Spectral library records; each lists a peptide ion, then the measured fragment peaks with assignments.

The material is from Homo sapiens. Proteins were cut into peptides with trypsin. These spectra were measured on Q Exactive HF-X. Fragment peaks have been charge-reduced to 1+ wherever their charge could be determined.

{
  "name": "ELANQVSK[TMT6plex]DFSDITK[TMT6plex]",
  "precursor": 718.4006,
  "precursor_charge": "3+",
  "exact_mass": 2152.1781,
  "data": {"101.071": [10, "immonium Q"], "102.055": [11, "a1"], "110.072": 45, "120.081": [19, "immonium F"], "132.077": 5, "133.043": 9, "136.076": 29, "141.066": 6, "158.137": 5, "173.150": 8, "175.120": 11, "176.160": 4, "186.088": 11, "187.072": 4, "188.160": 5, "197.129": 10, "212.104": 5, "214.771": 6, "215.140": [40, "a2"], "225.124": [7, "b2-H2O"], "226.083": 5, "230.171": [100, "intact tag"], "243.110": 11, "243.135": [17, "b2"], "248.182": 15, "296.160": [7, "b3-H2O"], "297.121": 9, "313.245": 7, "314.147": [7, "int ANQ"], "365.183": 5, "376.277": [38, "y1"], "386.261": 7, "410.204": [6, "b4-H2O"], "427.289": 7, "447.314": 6, "452.324": 8, "477.325": [46, "y2"], "538.264": [5, "b5-H2O"], "544.295": 19, "560.326": [16, "int SK[TMT6plex]D"], "590.410": [25, "y3"], "657.379": 12, "659.394": [7, "int VSK[TMT6plex]D"], "679.400": 4, "705.437": [11, "y4"], "792.469": [22, "y5"], "817.412": 4, "909.454": 12, "939.538": [10, "y6"], "1003.474": 11, "1008.525": 6, "1054.566": [7, "y7"], "1126.693": 8, "1273.761": 7, "1279.728": 5, "1281.738": 7, "1341.729": 10, "1436.857": 35, "1498.857": [59, "y9"], "1598.929": 29, "1708.963": [6, "y11-NH3"], "1726.992": 7, "1841.031": 9, "1912.077": 8}
}
Certainty: firm, 99%

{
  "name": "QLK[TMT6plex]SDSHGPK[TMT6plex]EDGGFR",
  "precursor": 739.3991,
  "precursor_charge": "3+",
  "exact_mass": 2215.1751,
  "data": {"110.072": [17, "immonium H"], "112.087": [2, "immonium R-NH3"], "113.071": 2, "120.081": [3, "immonium F"], "155.126": 8, "156.124": 6, "157.109": [3, "y1-H2O"], "158.093": [5, "y1-NH3"], "158.130": 3, "158.137": 5, "173.150": 6, "175.119": [20, "y1"], "176.160": 2, "195.088": 3, "197.129": 3, "208.072": 2, "214.156": [5, "a2"], "214.380": 16, "225.099": 4, "230.171": [40, "intact tag"], "376.277": 3, "419.205": [2, "y4-NH3"], "436.232": [89, "y4"], "490.774": 2, "491.276": 4, "551.259": [10, "y5"], "560.324": [2, "int K[TMT6plex]SD"], "599.410": [5, "b3"], "681.691": 2, "699.392": [3, "int PK[TMT6plex]ED"], "707.888": 7, "708.396": 31, "756.412": [3, "int PK[TMT6plex]EDG"], "757.416": 4, "783.459": [7, "b5-H2O"], "784.442": [12, "b5-NH3"], "801.470": [32, "b5"], "888.500": [4, "b6"], "980.501": 3, "1008.539": [3, "b7-NH3"], "1025.560": [2, "b7"], "1037.525": 3, "1134.613": [19, "y8"], "1174.613": [3, "y9-NH3"], "1191.635": [41, "y9"], "1259.612": 6, "1261.624": 3, "1328.695": [4, "y10"], "1415.729": [2, "y11"], "1416.731": 43, "1609.818": 2, "1618.789": 6, "1763.944": [13, "b12-NH3"], "1780.964": [12, "b12"], "1970.006": 5, "1988.028": 3, "2025.027": 8, "2027.028": 12, "2043.048": 73, "2061.075": 37, "2140.138": 2, "2181.153": 4, "2199.167": 68, "2217.192": 100}
}
Certainty: firm, 99%